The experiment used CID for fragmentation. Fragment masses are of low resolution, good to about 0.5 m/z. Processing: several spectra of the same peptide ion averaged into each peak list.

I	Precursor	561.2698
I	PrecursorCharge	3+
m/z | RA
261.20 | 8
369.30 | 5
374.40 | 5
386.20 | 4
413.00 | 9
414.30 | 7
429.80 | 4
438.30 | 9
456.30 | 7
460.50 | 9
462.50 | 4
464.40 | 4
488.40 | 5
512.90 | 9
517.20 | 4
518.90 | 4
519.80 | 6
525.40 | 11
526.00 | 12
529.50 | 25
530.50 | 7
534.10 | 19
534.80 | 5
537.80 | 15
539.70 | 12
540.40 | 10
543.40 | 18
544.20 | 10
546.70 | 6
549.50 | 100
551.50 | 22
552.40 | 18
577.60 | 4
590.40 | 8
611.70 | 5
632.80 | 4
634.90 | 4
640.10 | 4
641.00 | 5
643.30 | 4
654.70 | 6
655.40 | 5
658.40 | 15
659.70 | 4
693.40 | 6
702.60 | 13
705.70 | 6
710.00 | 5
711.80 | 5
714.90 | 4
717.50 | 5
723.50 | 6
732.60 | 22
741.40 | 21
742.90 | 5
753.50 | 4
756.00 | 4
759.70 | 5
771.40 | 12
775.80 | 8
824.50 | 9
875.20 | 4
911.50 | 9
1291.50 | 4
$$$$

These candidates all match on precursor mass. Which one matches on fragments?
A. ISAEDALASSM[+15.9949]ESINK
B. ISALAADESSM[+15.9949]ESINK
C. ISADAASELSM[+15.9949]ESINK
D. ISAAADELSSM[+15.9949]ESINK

It is D, ISAAADELSSM[+15.9949]ESINK.

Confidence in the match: 99%
Fragment annotation:
732.60  y14-18(2+)
741.40  y14(2+)
658.40  b7
537.80  b11-18(2+)
702.60  b14-18(2+)
771.40  b8
824.50  y7
413.00  y7(2+)
911.50  y8
512.90  y9(2+)
261.20  y2
590.40  y5
456.30  y8(2+)
414.30  b5
369.30  y6(2+)
374.40  y3
577.60  y10(2+)
464.40  b10-18(2+)
753.50  b8-18
429.80  b9(2+)
634.90  y11(2+)